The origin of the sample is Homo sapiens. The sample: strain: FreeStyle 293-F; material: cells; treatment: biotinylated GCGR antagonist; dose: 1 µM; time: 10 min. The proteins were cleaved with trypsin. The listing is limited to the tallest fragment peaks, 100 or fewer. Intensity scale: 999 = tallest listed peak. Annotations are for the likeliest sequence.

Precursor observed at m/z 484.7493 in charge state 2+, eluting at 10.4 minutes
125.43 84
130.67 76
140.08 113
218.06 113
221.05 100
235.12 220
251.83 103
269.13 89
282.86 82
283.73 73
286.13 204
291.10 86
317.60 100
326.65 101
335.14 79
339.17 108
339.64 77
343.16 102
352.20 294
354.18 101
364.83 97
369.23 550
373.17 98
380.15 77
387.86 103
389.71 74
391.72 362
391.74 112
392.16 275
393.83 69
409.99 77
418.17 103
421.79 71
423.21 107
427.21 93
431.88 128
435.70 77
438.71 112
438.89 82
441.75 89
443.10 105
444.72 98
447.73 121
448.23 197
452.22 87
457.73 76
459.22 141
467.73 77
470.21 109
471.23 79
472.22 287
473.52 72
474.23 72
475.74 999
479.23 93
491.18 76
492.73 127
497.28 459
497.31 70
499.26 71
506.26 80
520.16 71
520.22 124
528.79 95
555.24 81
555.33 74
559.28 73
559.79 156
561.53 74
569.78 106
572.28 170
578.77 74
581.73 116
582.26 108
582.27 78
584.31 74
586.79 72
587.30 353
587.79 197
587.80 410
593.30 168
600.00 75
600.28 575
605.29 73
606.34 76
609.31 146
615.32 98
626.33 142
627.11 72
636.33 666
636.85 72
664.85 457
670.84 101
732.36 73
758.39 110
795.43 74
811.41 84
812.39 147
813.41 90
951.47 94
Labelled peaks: 369.23 (y3), 497.28 (y4), 626.33 (y5), 391.72 (y6²⁺), 472.22 (b3), 600.28 (b4), 352.20 (y3-NH3), 609.31 (y5-NH3), 582.26 (b4-H2O), 572.28 (a4), 475.74 (precursor-H2O²⁺), 452.22 (int EQPP)
Likeliest peptide: (+57.02)-EREQPPR
Match probability: 0.65
Close rivals: E(+57.02)REQPPR (confidence 0.20)
The doubt is over which residue is modified.
Neutral mass: 967.484 Da